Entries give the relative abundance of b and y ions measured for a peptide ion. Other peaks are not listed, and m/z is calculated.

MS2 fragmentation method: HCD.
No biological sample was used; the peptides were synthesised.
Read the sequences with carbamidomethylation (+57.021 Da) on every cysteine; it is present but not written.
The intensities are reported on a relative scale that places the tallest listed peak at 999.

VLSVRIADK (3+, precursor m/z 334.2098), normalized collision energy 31
147.113 589 y1
213.160 80 b2
262.140 250 y2
333.177 90 y3
351.219 80 y6++
394.735 999 y7++
446.261 60 y4
451.277 460 y8++
602.362 170 y5
701.430 200 y6
788.462 599 y7

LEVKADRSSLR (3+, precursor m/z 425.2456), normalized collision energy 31
175.119 100 y1
243.134 170 b2
309.688 100 y5++
367.201 20 y6++
402.720 180 y7++
462.267 30 y4
466.767 400 y8++
516.301 999 y9++
580.823 639 y10++
618.368 10 y5

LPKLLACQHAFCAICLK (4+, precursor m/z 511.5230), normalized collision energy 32
147.113 569 y1
211.144 589 b2
260.197 280 y2
339.239 310 b3
382.693 60 y6++
420.228 869 y3
427.238 450 b11+++
452.323 190 b4
531.300 140 b9++
533.312 599 y4
560.276 120 y9++
565.407 80 b5
566.818 270 b10++
604.349 470 y5
611.649 180 y15+++
624.305 80 y10++
640.353 280 b11++
644.000 939 y16+++
704.320 240 y11++
720.368 140 b12++
739.839 490 y12++
755.887 270 b13++
764.379 330 y6
796.381 360 y13++
852.923 999 y14++
911.448 320 y7
916.970 160 y15++
982.485 280 y8
1119.544 90 y9
1247.602 40 y10

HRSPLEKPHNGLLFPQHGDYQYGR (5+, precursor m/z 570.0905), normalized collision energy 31
147.587 40 b2++
175.119 80 y1
191.103 53 b3++
232.140 80 y2
239.630 40 b4++
294.167 80 b2
296.172 146 b5++
360.693 93 b6++
361.533 213 b9+++
381.199 53 b3
395.204 200 y3
399.548 186 b10+++
407.520 27 y10+++
418.555 373 b11+++
424.741 40 b7++
456.249 613 b12+++
473.267 40 b8++
478.252 120 b4
493.944 346 b13+++
498.220 506 y8++
523.262 93 y4
541.796 226 b9++
542.967 160 b14+++
562.249 40 y9++
591.336 53 b5
598.818 27 b10++
610.776 999 y10++
618.004 27 b16+++
627.329 133 b11++
666.990 53 y17+++
683.871 373 b12++
684.310 346 y11++
686.326 293 y5
709.689 13 y18+++
720.379 107 b6
721.040 67 b19+++
740.413 493 b13++
752.703 27 y19+++
775.394 40 b20+++
797.394 40 y13++
801.353 133 y6
813.947 360 b14++
818.081 27 b21+++
825.905 93 y14++
848.474 53 b7
858.374 613 y7
882.926 40 y15++
995.433 320 y8
999.982 27 y17++
1123.492 53 y9
1220.544 146 y10
1367.613 27 y11

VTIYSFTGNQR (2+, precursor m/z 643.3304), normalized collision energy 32
175.119 60 y1
201.123 320 b2
303.178 30 y2
314.207 60 b3
417.220 40 y3
474.242 220 y4
477.271 10 b4
486.730 30 y8++
575.290 340 y5
722.358 370 y6
809.390 999 y7
972.453 959 y8
1085.537 280 y9
1186.585 50 y10

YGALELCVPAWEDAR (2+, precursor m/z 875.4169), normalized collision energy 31
175.119 40 y1
221.092 190 b2
246.156 230 y2
292.129 360 b3
361.183 50 y3
405.213 60 b4
422.701 10 y7++
490.226 40 y4
534.256 90 b5
647.340 30 b6
676.305 40 y5
747.342 40 y6
807.371 20 b7
844.395 999 y7
906.439 20 b8
943.463 230 y8
1103.494 470 y9
1216.578 340 y10
1345.620 200 y11
1458.705 30 y12

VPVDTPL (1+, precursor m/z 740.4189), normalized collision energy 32
197.128 749 b2
229.155 979 y2
296.197 220 b3
330.202 230 y3
411.224 679 b4
445.229 20 y4
512.271 999 b5
609.324 50 b6
641.350 290 y6

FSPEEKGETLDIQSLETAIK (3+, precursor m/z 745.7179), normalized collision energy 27
147.113 130 y1
235.108 430 b2
260.197 80 y2
331.234 60 y3
381.224 20 y7++
432.282 160 y4
445.253 110 y8++
461.203 20 b4
501.795 70 y9++
503.230 20 b9++
559.309 20 y10++
559.772 30 b10++
561.324 200 y5
590.246 20 b5
615.851 20 y11++
617.285 240 b11++
673.827 40 b12++
674.408 230 y6
737.857 50 b13++
761.440 999 y7
781.373 30 b14++
823.454 40 y15++
887.975 70 y16++
889.499 679 y8
902.436 20 b16++
904.405 50 b8
952.497 60 y17++
988.478 30 b18++
1001.023 889 y18++
1005.452 80 b9
1044.539 70 y19++
1117.610 200 y10
1230.694 20 y11
1233.563 240 b11
1331.742 10 y12
1346.647 80 b12
1517.806 20 y14

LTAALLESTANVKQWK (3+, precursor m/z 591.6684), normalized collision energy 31
147.113 330 y1
215.139 749 b2
286.176 100 b3
333.192 290 y2
357.213 480 b4
401.732 30 y6++
461.251 280 y3
470.297 180 b5
487.775 160 y8++
531.291 390 y9++
589.346 480 y4
595.812 619 y10++
652.354 999 y11++
688.414 170 y5
708.896 519 y12++
744.414 450 y13++
779.933 679 y14++
802.457 340 y6
830.457 410 y15++
873.494 380 y7
974.542 370 y8
1061.574 769 y9
1190.616 789 y10
1303.700 310 y11

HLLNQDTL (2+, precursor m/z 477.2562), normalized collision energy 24
132.102 420 y1
233.150 430 y2
251.150 160 b2
303.672 110 b5++
348.177 40 y3
361.185 260 b6++
364.234 150 b3
411.709 609 b7++
476.235 20 y4
478.277 210 b4
590.278 10 y5
606.336 300 b5
703.362 20 y6
721.363 999 b6
822.410 639 b7

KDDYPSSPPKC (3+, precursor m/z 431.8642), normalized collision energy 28
179.048 130 y1
244.129 90 b2
251.128 340 y4++
294.644 30 y5++
307.143 70 y2
310.140 30 b5++
359.156 80 b3
386.687 20 y7++
404.196 480 y3
494.225 50 b9++
501.249 999 y4
522.219 619 b4
588.281 210 y5
619.272 10 b5
675.313 80 y6
706.304 80 b6
793.336 50 b7